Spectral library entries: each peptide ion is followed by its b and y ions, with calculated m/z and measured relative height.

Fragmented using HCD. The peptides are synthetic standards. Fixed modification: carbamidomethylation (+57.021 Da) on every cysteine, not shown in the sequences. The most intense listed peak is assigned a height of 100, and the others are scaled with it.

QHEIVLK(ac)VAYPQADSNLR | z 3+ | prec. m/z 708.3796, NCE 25
445.758	38	b7^2
450.730	59	y8^2
489.278	4	y4
495.293	28	b8^2
530.811	20	b9^2
532.262	18	y9^2
604.305	6	y5
607.320	3	b5
612.343	3	b10^2
675.342	8	y6
702.367	4	y12^2
720.404	8	b6
803.401	6	y7
890.509	14	b7
900.453	100	y8
989.578	12	b8
1060.615	26	b9
1063.517	18	y9
1134.554	11	y10
1223.678	11	b10
1233.622	4	y11

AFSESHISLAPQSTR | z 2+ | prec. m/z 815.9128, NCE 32
175.119	6	y1
219.113	9	b2
276.167	2	y2
306.145	5	b3
363.199	2	y3
522.219	3	b5
555.307	16	y10^2
588.310	46	y5
598.823	11	y11^2
659.347	24	y6
663.344	2	y12^2
706.860	16	y13^2
772.362	22	b7
780.394	5	y14^2
859.463	100	y8
972.547	48	y9
1043.516	14	b10
1109.606	17	y10
1196.638	12	y11
1325.681	3	y12
1412.713	3	y13

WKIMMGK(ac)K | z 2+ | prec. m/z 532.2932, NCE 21
147.113	5	y1
315.182	35	b2
317.218	1	y2
374.240	8	y3
428.266	15	b3
439.254	8	y7^2
505.280	9	y4
559.306	5	b4
636.321	30	y5
690.347	4	b5
749.405	100	y6
877.500	7	y7
917.474	6	b7

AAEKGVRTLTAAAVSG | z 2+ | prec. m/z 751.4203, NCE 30
143.081	6	b2
163.071	12	y2
262.140	6	y3
272.124	3	b3
400.219	1	b4
457.241	1	b5
463.775	1	b9^2
514.298	6	b10^2
549.817	20	b11^2
556.309	2	b6
585.336	58	b12^2
620.854	100	b13^2
670.388	27	b14^2
712.410	2	b7
713.904	11	b15^2
813.458	1	b8
926.542	5	b9
1027.589	4	b10
1098.627	7	b11
1102.621	6	y12
1169.664	10	b12
1240.701	27	b13
1339.769	5	b14

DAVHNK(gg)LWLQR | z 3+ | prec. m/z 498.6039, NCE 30
175.119	12	y1
187.071	11	b2
208.634	1	y3^2
301.674	3	y4^2
303.178	17	y2
358.216	1	y5^2
390.193	7	b6^2
416.262	54	y3
423.199	7	b4
446.735	6	b7^2
479.285	3	y6^2
536.307	2	y7^2
537.242	6	b5
539.775	5	b8^2
596.317	4	b9^2
602.341	100	y4
604.836	17	y8^2
654.370	15	y9^2
689.889	2	y10^2
715.425	17	y5
779.379	10	b6
892.464	9	b7
957.563	2	y6
1071.606	5	y7

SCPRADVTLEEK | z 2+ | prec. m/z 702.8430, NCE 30
147.113	54	y1
248.070	17	b2
276.155	77	y2
405.198	23	y3
518.282	7	y4
565.269	7	b10^2
579.312	18	y10^2
619.330	6	y5
687.288	37	b6
718.398	23	y6
786.356	20	b7
887.404	37	b8
1000.488	54	b9
1129.531	100	b10
1157.616	6	y10
1258.573	42	b11

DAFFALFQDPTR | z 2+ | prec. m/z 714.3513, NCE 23
175.119	3	y1
187.071	12	b2
276.167	2	y2
334.140	89	b3
373.219	33	y3
438.732	3	y7^2
474.251	2	y8^2
481.208	34	b4
488.246	43	y4
547.785	24	y9^2
552.245	63	b5
616.305	50	y5
621.319	28	y10^2
665.329	43	b6
763.373	100	y6
812.398	14	b7
876.457	64	y7
940.456	5	b8
947.495	62	y8
1055.483	3	b9
1094.563	31	y9
1241.631	2	y10

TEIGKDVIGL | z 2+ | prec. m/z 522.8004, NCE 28
132.102	21	y1
189.123	58	y2
231.098	100	b2
302.207	5	y3
344.182	6	b3
407.755	5	y8^2
529.298	2	b5
644.325	4	b6
701.419	52	y7
743.393	41	b7
814.503	91	y8
856.477	35	b8
913.499	10	b9
943.546	3	y9

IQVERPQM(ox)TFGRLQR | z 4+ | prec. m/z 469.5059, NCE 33
175.119	11	y1
242.150	16	b2
388.730	10	y6^2
416.262	3	y3
417.221	3	y10^3
439.254	5	y7^2
469.254	18	y11^3
470.261	3	b4
512.268	19	y12^3
545.291	100	y13^3
567.635	6	b14^3
587.977	65	y14^3
625.327	10	y10^2

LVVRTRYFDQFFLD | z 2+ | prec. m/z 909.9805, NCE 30
213.160	6	b2
247.129	9	y2
394.197	3	y3
468.329	4	b4
518.309	2	b8^2
569.377	2	b5
575.822	100	b9^2
639.851	8	b10^2
669.324	6	y5
713.385	7	b11^2
725.478	2	b6
786.920	18	b12^2
843.462	33	b13^2
1150.637	8	b9

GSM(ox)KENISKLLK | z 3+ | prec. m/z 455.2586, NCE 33
145.061	25	b2
147.113	100	y1
187.144	3	y3^2
260.197	55	y2
292.096	6	b3
294.708	9	y5^2
351.250	6	y6^2
373.281	54	y3
420.191	6	b4
501.376	27	y4
536.840	27	y9^2
549.234	14	b5
552.790	8	b10^2
588.408	98	y5
610.358	14	y10^2
663.277	52	b6
701.492	11	y6
776.361	9	b7
815.535	10	y7
863.393	8	b8
944.578	14	y8

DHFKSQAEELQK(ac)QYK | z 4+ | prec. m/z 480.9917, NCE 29
147.113	47	y1
253.093	43	b2
304.674	9	y4^2
310.176	44	y2
358.161	4	b9^3
368.703	3	y5^2
372.177	3	b6^2
400.162	14	b3
407.696	8	b7^2
438.235	22	y3
472.217	40	b8^2
495.244	4	b12^3
536.738	95	b9^2
593.280	27	b10^2
608.340	100	y4
657.310	21	b11^2
736.399	18	y5
742.362	3	b12^2
743.347	3	b6
814.384	8	b7
943.427	7	b8
1072.469	15	b9
1185.553	2	b10

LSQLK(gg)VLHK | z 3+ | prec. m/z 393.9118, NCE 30
147.113	79	y1
201.123	32	b2
284.172	96	y2
369.735	12	y5^2
397.256	49	y3
426.277	44	y6^2
496.324	73	y4
533.822	90	y8^2
738.462	87	y5
783.472	13	b6
851.546	100	y6